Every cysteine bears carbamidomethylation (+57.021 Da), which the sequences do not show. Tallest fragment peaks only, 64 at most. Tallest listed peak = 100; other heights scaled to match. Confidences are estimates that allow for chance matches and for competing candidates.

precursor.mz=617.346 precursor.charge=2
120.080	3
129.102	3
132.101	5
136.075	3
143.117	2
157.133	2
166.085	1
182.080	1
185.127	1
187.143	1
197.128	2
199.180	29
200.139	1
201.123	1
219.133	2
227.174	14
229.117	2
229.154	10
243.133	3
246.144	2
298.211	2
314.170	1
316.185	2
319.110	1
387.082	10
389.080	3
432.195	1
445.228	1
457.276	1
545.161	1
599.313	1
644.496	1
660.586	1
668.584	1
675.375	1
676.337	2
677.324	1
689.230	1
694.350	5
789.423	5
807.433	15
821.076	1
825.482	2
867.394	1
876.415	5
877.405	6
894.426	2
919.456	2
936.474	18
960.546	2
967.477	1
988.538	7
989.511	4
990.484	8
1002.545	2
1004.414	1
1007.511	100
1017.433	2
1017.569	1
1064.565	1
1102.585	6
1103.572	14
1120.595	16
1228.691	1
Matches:
  LLAELREYNL (prob. 0.99)
Calculated monoisotopic mass: 1232.6765 Da
Share of listed intensity explained: 76%
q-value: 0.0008
Order not shown by the fragments: R6-E7
Assignments:
- 132.101: y1
- 136.075: Imm-Y
- 157.133: LA-CO internal
- 185.127: LA internal
- 199.180: a2
- 227.174: b2
- 229.117: y2-NH3
- 243.133: EL internal
- 246.144: y2
- 298.211: b3
- 314.170: LAE internal
- 676.337: y5-H2O
- 677.324: y5-NH3
- 694.350: y5
- 789.423: y6-H2O
- 807.433: y6
- 825.482: b7
- 919.456: y7-NH3
- 936.474: y7
- 960.546: a8
- 988.538: b8
- 990.484: y8-NH3
- 1007.511: y8
- 1102.585: b9
- 1103.572: y9-NH3
- 1120.595: y9

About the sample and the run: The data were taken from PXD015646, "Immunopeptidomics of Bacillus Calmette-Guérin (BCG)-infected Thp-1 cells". Prep note: protease digestion skipped. Mass spectrometer used: Orbitrap Fusion Lumos.